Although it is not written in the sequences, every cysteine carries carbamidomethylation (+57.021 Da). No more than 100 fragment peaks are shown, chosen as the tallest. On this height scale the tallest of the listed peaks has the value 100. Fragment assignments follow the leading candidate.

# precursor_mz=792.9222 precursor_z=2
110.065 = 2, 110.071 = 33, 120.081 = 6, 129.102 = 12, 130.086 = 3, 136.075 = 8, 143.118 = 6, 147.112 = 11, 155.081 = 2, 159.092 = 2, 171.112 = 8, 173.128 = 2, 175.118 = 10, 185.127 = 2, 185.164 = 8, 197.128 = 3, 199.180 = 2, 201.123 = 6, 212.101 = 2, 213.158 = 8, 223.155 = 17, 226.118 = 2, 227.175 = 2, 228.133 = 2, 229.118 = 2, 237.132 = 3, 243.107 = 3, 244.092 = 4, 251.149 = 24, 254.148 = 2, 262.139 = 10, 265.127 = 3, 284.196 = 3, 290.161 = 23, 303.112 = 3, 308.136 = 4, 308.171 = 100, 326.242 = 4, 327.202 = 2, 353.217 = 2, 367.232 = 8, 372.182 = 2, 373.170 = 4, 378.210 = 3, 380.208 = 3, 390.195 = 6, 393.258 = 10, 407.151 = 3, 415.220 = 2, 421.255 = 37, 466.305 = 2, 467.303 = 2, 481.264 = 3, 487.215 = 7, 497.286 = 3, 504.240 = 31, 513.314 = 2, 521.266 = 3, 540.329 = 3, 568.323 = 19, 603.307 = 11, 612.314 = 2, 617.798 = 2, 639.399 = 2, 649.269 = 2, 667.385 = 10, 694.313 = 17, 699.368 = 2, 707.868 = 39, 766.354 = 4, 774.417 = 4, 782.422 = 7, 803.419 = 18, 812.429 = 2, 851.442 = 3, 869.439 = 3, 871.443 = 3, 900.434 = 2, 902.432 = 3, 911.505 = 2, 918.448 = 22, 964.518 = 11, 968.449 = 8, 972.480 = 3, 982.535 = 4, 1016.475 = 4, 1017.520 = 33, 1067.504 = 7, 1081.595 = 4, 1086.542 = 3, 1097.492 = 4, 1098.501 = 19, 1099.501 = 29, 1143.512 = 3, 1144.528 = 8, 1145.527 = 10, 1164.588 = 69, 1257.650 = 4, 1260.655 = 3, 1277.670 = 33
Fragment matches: {"147.112": "y1 +K", "262.139": "y2 +D", "390.195": "y3 +Q", "504.240": "y4 +N", "603.307": "y5 +V", "803.419": "y7 +SL", "918.448": "y8 +D", "1017.520": "y9 +V", "1164.588": "y10 +F", "1277.670": "y11 +L", "707.868": "y12^2 +H", "171.112": "b2 +AV", "308.171": "b3 +H", "421.255": "b4 +L", "568.323": "b5 +F", "667.385": "b6 +V", "782.422": "b7 +D", "869.439": "b8 +S", "982.535": "b9 +L", "1081.595": "b10 +V", "129.102": "y1-H2O", "130.086": "y1-NH3", "372.182": "y3-H2O", "373.170": "y3-NH3", "487.215": "y4-NH3", "699.368": "y6-NH3", "900.434": "y8-H2O", "1260.655": "y11-NH3", "290.161": "b3-H2O", "851.442": "b8-H2O", "964.518": "b9-H2O", "143.118": "a2", "393.258": "a4", "540.329": "a5", "639.399": "a6", "173.128": "internal SL-CO", "185.164": "internal LV-CO", "201.123": "internal SL", "213.158": "internal LV", "223.155": "internal HL-CO", "237.132": "internal VH", "243.107": "internal NQ", "244.092": "internal QD", "251.149": "internal HL", "327.202": "internal LVN", "415.220": "internal VDSL", "497.286": "internal VHLF", "110.071": "immonium H", "120.081": "immonium F"}
Ranked matches:
1. AVHLFVDSLVNQDK - secure
Calculated mass: 1583.8308 Da
Species: Homo sapiens
Observed mass: 1583.830 Da

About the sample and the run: Sample source (organism): Homo sapiens. Proteins were cut into peptides with trypsin. The spectra were recorded with HCD fragmentation.